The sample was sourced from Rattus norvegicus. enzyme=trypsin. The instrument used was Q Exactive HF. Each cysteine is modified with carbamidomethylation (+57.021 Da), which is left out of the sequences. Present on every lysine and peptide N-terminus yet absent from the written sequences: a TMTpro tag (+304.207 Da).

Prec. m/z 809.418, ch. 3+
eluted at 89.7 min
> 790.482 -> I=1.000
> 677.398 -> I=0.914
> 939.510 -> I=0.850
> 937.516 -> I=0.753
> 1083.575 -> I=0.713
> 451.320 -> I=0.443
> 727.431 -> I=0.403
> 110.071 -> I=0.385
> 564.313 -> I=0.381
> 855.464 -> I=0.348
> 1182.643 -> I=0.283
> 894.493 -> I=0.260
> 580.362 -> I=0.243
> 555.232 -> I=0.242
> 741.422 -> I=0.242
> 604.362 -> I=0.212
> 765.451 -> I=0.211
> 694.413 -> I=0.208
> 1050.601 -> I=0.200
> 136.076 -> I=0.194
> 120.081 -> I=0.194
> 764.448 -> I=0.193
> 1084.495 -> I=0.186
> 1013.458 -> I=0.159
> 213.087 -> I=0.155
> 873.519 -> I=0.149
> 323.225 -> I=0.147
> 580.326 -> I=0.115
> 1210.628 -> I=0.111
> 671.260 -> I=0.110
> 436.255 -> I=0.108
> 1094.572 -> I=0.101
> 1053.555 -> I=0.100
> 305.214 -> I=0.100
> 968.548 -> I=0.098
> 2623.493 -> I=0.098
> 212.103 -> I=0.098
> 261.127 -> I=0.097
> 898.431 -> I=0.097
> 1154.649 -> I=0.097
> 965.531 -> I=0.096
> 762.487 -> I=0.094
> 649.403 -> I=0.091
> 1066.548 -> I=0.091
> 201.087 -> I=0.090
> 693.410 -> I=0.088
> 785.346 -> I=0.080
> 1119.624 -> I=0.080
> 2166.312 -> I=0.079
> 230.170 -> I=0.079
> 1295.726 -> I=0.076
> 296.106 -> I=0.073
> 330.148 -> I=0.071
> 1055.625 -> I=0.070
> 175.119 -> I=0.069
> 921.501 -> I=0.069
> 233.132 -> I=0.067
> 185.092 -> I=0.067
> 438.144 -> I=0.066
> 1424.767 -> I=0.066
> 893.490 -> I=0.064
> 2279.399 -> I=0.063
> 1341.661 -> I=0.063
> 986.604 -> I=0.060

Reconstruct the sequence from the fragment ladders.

At charge 3+, a precursor m/z of 809.418 gives a neutral mass of 2425.232 Da.

The y ladder begins at 19.018 (water plus a proton) and is read from the C-terminus:
y1 451.320: +432.302 = K(+304.21)
y2 580.362: +129.042 = E
y3 727.431: +147.069 = F
y5 939.510: +212.079 = a gap, perhaps D + P
y6 1053.555: +114.045 = N
Gap from the last y ion to MH+: 1372.68 = a gap that this step does not resolve

b series, reading in from the N-terminus, initial value a proton (1.007):
b1 436.255: +435.248 = M with the terminal +304.21
b2 564.313: +128.058 = Q
b3 677.398: +113.085 = L/I
b4 790.482: +113.084 = L/I
b5 937.516: +147.034 = M(+15.99)
b6 1050.601: +113.085 = L/I
b7 1210.628: +160.027 = C(+57.02)

The complement of y 1053.555 lies 163.06 from b 1210.628: Y

Combined: MQLLM[Oxidation]LCYN[212.079 Da]FEK. These steps give only the mass of each gap. L = Leu or Ile.

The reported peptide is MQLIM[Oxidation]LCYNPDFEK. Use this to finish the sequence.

212.079: PD, 212.080 by calculation
Total: 2425.234 Da calculated, 2425.232 Da from the precursor.

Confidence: high, 99%
Peak assignments: 120.081 imm F | 136.076 imm Y | 185.092 int. PD-CO | 212.103 int. NP | 213.087 int. PD | 233.132 int. IM[Oxidation]-CO | 261.127 int. IM[Oxidation] | 305.214 intact tag | 436.255 b_1 | 438.144 int. CYN | 451.320 y_1 | 564.313 b_2 | 580.362 y_2 | 649.403 a_3 | 677.398 b_3 | 727.431 y_3 | 762.487 a_4 | 790.482 b_4 | 873.519 b_5-CH4SO | 921.501 y_5-H2O | 937.516 b_5 | 939.510 y_5 | 986.604 b_6-CH4SO | 1050.601 b_6 | 1053.555 y_6 | 1182.643 a_7 | 1210.628 b_7